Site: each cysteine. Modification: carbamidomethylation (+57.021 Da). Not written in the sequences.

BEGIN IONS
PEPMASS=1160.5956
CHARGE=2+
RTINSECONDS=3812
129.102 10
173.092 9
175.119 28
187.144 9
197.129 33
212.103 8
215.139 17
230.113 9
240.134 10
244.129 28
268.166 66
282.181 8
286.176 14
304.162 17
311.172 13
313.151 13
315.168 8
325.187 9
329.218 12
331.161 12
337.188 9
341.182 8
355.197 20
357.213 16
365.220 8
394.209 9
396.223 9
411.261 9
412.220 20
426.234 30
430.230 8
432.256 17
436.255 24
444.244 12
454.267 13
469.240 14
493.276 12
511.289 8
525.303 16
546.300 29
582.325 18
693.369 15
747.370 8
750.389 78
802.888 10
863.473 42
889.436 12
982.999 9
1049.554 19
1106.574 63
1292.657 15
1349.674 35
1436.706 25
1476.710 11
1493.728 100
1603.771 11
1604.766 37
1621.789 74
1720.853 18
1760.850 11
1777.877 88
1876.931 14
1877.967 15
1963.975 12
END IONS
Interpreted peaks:
* 175.119 = y1 +R
* 304.162 = y2 +E
* 432.256 = y3 +K
* 546.300 = y4 +N
* 693.369 = y5 +F
* 750.389 = y6 +G
* 863.473 = y7 +L
* 1049.554 = y8 +W
* 1106.574 = y9 +G
* 1292.657 = y10 +W
* 1349.674 = y11 +G
* 1436.706 = y12 +S
* 1493.728 = y13 +G
* 747.370 = y13++
* 1621.789 = y14 +Q
* 1720.853 = y15 +V
* 1777.877 = y16 +G
* 889.436 = y16++
* 1876.931 = y17 +V
* 1963.975 = y18 +S
* 215.139 = b2 +LT
* 286.176 = b3 +A
* 357.213 = b4 +A
* 444.244 = b5 +S
* 1476.710 = y13-NH3
* 1603.771 = y14-H2O
* 1604.766 = y14-NH3
* 802.888 = y14-NH3++
* 1760.850 = y16-NH3
* 197.129 = b2-H2O
* 268.166 = b3-H2O
* 426.234 = b5-H2O
* 525.303 = b6-H2O
* 582.325 = b7-H2O
* 187.144 = a2
* 329.218 = a4
* 173.092 = TA internal
* 212.103 = AAS-H2O internal
* 230.113 = AAS internal
* 244.129 = TAA internal
* 315.168 = ASVG internal
* 331.161 = TAAS internal
Possible identities:
* LTAASVGVQGSGWGWLGFNKER | 99%
Mods: none | Monoisotopic mass: 2319.1760 Da | Protein match: Superoxide dismutase [Mn], mitochondrial (SOD2, P04179) | Location: 135-156 | Measured neutral mass: 2319.177 Da | Order not shown by the fragments: L1-T2

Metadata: In terms of species, the sample is from Homo sapiens. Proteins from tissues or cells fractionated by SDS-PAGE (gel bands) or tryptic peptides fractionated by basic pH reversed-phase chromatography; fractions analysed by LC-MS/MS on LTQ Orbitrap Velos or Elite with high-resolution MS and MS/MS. Sample details: clinical group: histologically normal; time: fetal; material: ovary; extract: basic reversed-phase peptide fractionation; method: basic reversed-phase fractionation, LTQ Orbitrap Elite; fraction: 04. Cleavage enzyme: trypsin. The experiment used HCD for fragmentation.